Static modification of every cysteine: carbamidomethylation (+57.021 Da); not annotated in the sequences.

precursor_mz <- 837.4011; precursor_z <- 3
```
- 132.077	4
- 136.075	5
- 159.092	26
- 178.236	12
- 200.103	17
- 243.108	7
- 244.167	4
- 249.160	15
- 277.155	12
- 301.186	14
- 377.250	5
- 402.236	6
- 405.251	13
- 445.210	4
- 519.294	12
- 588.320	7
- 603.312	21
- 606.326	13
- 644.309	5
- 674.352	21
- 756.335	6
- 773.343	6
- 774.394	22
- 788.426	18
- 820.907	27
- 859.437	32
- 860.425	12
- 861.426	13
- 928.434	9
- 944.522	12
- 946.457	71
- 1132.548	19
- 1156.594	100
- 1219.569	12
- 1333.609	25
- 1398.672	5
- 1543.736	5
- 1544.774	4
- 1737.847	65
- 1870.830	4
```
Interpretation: AQASTNAEPPPINSWSGQASNTGPK (near certain)
Modifications: none; Elemental formula: C106H164N32O39; Calculated monoisotopic mass: 2509.1833 Da; Precursor error: -0.7 ppm; Matched intensity: 63%; Bond coverage: 15 of 24; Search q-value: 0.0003; Species: Trichoplusia ni; Precursor neutral mass: 2509.181 Da
Fragment annotation:
imm W: 159.092
b2: 200.103
y2: 244.167
y3: 301.186
y4: 402.236
int. PPPI: 405.251
int. PPPIN: 519.294
y6: 603.312
int. PPPINS: 606.326
b7: 644.309
y7: 674.352
b8: 773.343
y16++: 820.907
y9: 859.437
y17-H2O++: 860.425
y10-H2O: 928.434
y10: 946.457
y11: 1132.548
y12: 1219.569
y13: 1333.609
y15: 1543.736
y17: 1737.847

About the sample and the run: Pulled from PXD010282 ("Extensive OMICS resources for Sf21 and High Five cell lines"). The study covers Spodoptera frugiperda and Trichoplusia ni. Conditions of this sample: strain: High Five; material: cells; extract: tryptic peptides, high pH reversed-phase prefractionated; method: MaxQuant Andromeda peak list, HCD FTMS. The digest was prepared with trypsin. Processing: isotope clusters collapsed and converted to charge 1; other peaks left as measured.